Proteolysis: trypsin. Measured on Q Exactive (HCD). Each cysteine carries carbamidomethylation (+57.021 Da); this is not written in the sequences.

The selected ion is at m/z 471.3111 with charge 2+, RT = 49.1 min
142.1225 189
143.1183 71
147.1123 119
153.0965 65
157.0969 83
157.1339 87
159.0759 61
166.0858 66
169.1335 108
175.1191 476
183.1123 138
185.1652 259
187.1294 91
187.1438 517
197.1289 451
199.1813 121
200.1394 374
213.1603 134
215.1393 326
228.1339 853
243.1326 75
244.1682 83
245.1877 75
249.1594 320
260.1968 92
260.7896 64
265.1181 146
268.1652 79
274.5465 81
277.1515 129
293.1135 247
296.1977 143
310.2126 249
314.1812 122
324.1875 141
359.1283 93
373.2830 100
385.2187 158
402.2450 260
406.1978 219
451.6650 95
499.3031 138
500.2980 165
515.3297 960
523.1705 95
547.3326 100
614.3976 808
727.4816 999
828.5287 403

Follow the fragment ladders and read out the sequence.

Precursor m/z = 471.3111, charge = 2+, neutral mass = 940.608 Da.

y ions in order from the C-terminus, measured from water plus a proton (19.018):
y1 175.1191: +156.1013 = R
y 402.2450: +227.1259 = possibly A + R, or L/I + N, or Q + V
y 515.3297: +113.0847 = L/I
y 614.3976: +99.0679 = V
y 727.4816: +113.0840 = L/I
y 828.5287: +101.0471 = T
Spacing between the final y ion and MH+: 113.09 = L/I

Putting the steps together: LTLVL[227.1259]R. This is not a full sequence. L stands for leucine or isoleucine, which have the same mass.

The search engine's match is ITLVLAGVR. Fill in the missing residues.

AGV weighs 227.127, for the gap of 227.1259.
Total: 940.607 Da calculated, 940.608 Da from the precursor.

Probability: 99%
What each peak is: y1 +R = 175.1191, y4 +AGV = 402.2450, y5 +L = 515.3297, y6 +V = 614.3976, y7 +L = 727.4816, y8 +T = 828.5287, b2 +IT = 215.1393, y3-NH3 = 314.1812, y4-NH3 = 385.2187, b2-H2O = 197.1289, b3-H2O = 310.2126, a2 = 187.1438, int. GV = 157.0969, int. LV-CO = 185.1652, int. LV = 213.1603, int. AGV = 228.1339